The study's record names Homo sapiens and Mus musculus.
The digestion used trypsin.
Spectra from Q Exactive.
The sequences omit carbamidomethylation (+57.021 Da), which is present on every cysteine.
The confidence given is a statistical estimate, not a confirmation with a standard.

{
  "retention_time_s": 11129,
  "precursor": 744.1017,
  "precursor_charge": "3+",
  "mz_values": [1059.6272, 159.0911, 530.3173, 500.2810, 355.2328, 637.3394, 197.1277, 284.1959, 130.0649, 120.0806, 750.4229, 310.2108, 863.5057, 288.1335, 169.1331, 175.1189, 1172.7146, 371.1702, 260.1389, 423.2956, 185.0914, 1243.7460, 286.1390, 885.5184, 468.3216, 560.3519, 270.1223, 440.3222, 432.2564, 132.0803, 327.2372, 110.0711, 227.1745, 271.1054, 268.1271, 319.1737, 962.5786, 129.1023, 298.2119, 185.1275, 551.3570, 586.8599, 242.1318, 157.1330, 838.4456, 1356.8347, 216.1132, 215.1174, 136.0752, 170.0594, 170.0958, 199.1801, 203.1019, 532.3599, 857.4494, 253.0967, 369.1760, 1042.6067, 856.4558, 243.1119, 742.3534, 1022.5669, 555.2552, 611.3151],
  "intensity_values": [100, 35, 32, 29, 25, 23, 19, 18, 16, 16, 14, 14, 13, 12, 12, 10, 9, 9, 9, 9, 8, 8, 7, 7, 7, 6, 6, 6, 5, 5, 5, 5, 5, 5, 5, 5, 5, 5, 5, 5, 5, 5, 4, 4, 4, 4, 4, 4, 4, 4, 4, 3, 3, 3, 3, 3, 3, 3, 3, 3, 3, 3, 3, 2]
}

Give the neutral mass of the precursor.
2229.283 Da = 3 × (m/z − 1.00728).

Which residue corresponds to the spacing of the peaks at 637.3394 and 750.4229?
Between the peaks lies a gap of 113.0835, matching leucine or isoleucine (L/I), for which the residue mass is 113.0841.

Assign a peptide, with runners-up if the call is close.
WTTTTLGLLAIPVIIHPIDR
Chance of being right: 99%

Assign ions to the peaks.
1059.63 [y9], 159.09 [W immonium], 530.32 [y9++], 500.28 [y4], 355.23 [GLLA internal], 637.34 [y5], 197.13 [PV internal], 284.20 [LGL internal], 750.42 [y6], 310.21 [IPV internal], 863.51 [y7], 288.13 [b2], 169.13 [PV-CO internal], 175.12 [y1], 1172.71 [y10], 371.17 [b3-H2O], 260.14 [a2], 423.30 [IPVI internal], 185.09 [TT-H2O internal], 1243.75 [y11], 560.35 [PVIIH internal], 270.12 [b2-H2O], 432.26 [y7++], 110.07 [H immonium], 227.17 [LL internal], 319.17 [y5++], 962.58 [y8], 298.21 [LLA internal], 185.13 [LA internal], 586.86 [y10++], 242.13 [y4-NH3++], 157.13 [LA-CO internal], 1356.83 [y12], 199.18 [LL-CO internal], 203.10 [TT internal], 1042.61 [y9-NH3], 856.46 [b8-H2O]

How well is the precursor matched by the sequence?
Against the calculated m/z of 744.1035, the error is -2.4 ppm.